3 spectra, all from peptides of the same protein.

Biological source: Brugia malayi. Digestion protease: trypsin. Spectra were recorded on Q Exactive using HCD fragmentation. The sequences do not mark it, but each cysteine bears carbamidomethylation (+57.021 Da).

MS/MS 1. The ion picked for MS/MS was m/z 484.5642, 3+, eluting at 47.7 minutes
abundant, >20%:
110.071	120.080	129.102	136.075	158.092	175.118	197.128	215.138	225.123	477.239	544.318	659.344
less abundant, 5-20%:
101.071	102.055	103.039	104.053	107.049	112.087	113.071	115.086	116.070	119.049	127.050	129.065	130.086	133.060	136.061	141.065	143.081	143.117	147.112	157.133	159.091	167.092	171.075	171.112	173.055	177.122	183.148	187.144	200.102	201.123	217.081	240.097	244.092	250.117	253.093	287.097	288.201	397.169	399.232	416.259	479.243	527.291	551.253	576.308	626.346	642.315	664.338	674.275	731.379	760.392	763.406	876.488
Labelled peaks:
mz,ion
175.118,y1 +R
288.201,y2 +L
416.259,y3 +Q
544.318,y4 +Q
659.344,y5 +D
760.392,y6 +T
158.092,y1-NH3
399.232,y3-NH3
527.291,y4-NH3
642.315,y5-NH3
225.123,b2-H2O
397.169,b4-H2O
674.275,b6-H2O
102.055,a1
215.138,a2
287.097,internal-GDN
101.071,imm. Q
112.087,imm. R-NH3
136.075,imm. Y
Match: ELGDNYTDQQLR
Chance of being right: 99%

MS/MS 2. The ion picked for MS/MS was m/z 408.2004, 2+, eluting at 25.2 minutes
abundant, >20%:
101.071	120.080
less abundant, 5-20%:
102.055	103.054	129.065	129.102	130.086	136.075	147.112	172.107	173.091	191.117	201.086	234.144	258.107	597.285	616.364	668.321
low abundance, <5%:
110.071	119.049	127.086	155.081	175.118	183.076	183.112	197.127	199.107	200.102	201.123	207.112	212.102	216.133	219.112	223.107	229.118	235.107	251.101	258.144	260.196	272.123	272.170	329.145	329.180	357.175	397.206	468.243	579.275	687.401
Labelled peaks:
mz,ion
147.112,y1 +K
234.144,y2 +S
397.206,y3 +Y
468.243,y4 +A
597.285,y5 +E
668.321,y6 +A
219.112,b2 +FA
129.102,y1-H2O
130.086,y1-NH3
216.133,y2-H2O
579.275,y5-H2O
191.117,a2
173.091,internal-AE-CO
183.076,internal-AE-H2O
201.086,internal-AE
207.112,internal-AY-CO
223.107,internal-YS-CO
235.107,internal-AY
251.101,internal-YS
272.123,internal-AEA
102.055,imm. E
120.080,imm. F
136.075,imm. Y
Match: FAEAYSK
Chance of being right: 99%

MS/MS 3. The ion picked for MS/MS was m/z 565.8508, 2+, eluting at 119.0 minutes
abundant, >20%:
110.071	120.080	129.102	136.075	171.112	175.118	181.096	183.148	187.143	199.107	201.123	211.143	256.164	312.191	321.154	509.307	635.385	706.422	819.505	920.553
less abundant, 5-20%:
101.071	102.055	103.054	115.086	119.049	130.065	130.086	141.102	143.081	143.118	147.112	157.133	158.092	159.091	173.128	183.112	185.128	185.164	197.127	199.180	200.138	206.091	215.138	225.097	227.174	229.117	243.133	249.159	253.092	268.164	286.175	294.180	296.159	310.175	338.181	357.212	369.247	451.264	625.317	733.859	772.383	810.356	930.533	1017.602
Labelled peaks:
mz,ion
175.118,y1 +R
338.181,y2 +Y
451.264,y3 +I
635.385,y5 +AL
706.422,y6 +A
819.505,y7 +I
920.553,y8 +T
1017.602,y9 +P
509.307,y9++
211.143,b2 +LP
312.191,b3 +T
158.092,y1-NH3
321.154,y2-NH3
294.180,b3-H2O
183.148,a2
256.164,internal-IAA
268.164,internal-TIA-H2O
286.175,internal-TIA
357.212,internal-TIAA
369.247,internal-IAAL
136.075,imm. Y
Match: LPTIAALIYR
Chance of being right: 99%

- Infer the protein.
  Citrate synthase (bma-cts-1, A0A0H5S3C9).

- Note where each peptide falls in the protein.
  FAEAYSK (235-241), LPTIAALIYR (263-272), ELGDNYTDQQLR (372-383).

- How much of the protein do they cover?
  Coverage 6% (29/518 residues).